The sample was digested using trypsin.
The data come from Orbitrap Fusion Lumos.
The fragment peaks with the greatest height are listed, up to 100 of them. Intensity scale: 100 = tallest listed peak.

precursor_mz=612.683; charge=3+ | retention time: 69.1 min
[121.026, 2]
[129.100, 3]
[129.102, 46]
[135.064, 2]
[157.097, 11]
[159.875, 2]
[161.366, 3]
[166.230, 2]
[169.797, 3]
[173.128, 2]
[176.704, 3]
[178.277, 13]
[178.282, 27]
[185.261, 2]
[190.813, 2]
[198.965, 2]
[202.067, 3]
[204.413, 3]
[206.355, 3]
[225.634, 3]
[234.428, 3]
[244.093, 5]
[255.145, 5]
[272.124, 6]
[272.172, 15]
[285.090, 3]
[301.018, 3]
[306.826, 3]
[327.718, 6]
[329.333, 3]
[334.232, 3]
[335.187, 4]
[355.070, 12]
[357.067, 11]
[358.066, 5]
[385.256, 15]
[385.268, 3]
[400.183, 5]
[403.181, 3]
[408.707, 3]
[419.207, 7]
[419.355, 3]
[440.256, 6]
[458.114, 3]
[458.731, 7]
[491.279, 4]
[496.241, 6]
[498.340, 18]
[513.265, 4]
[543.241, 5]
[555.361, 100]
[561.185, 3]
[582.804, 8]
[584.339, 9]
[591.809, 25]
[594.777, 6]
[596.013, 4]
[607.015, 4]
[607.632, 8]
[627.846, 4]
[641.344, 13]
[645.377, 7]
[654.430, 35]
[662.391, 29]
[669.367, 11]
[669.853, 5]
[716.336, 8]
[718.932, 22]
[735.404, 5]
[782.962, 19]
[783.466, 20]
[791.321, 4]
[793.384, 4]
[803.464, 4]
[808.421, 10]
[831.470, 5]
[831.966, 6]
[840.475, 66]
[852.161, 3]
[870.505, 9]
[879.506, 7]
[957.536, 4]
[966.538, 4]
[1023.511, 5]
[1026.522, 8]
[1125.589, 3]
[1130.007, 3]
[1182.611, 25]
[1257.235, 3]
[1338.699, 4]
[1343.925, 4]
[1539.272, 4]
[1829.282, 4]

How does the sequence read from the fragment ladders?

The neutral mass calculated from the precursor m/z 612.683 and charge 3+ is 1835.027 Da.

The y ladder begins at 19.018 (water plus a proton) and is read from the C-terminus:
y2 272.172: +253.154 = a gap that fits P + R (order open)
y3 385.256: +113.084 = L/I
y4 498.340: +113.084 = L/I
y5 555.361: +57.021 = G
y6 654.430: +99.069 = V
y7 783.466: +129.036 = E
y8 870.505: +87.039 = S
y9 957.536: +87.031 = S
How far from the last y ion to MH+? 878.50 = a gap, not read here

Take a proton (1.007) as the start and read the b series from the N-terminus:
b ion 157.097: +156.090 = a gap that fits R, or G + V (order open)
b ion 272.124: +115.027 = D
b ion 400.183: +128.059 = Q
b ion 513.265: +113.082 = L/I
b ion 669.367: +156.102 = R
b ion 879.506: +210.139 = a gap that fits L/I + P (order open)
b ion 966.538: +87.032 = S
b ion 1182.611: +216.073 = a gap that fits D + T, or E + S (order open)
b ion 1338.699: +156.088 = a gap that fits R, or G + V (order open)

Reading, N- to C-terminus: <gap 156.090>DQLR<gap 210.139>SSEVGLL<gap 253.154> (unresolved stretches are given as masses). Any L could be I.

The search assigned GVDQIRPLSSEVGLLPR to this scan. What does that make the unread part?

The gap of 156.090 is GV, calculated 156.090.
The gap of 210.139 is PL, calculated 210.137.
The gap of 253.154 is PR, calculated 253.154.
Calculated mass 1835.026 Da; observed 1835.027 Da.

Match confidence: high
Peak labels: 129.10 a2, 157.10 b2, 244.09 int. DQ, 255.15 y2-NH3, 272.12 b3, 272.17 y2, 327.72 y6^2, 335.19 b6^2, 385.26 y3, 400.18 b4, 403.18 int. SSEV, 440.26 b8^2, 496.24 b5-NH3, 498.34 y4, 513.27 b5, 555.36 y5, 582.80 b11-H2O^2, 584.34 y11^2, 591.81 b11^2, 641.34 b12^2, 654.43 y6, 662.39 y12^2, 669.37 b6, 669.85 b13^2, 718.93 y13^2, 782.96 y14^2, 783.47 y7, 831.47 b16^2, 831.97 y15-NH3^2, 840.48 y15^2, 870.51 y8, 879.51 b8, 957.54 y9, 966.54 b9, 1182.61 b11, 1338.70 b13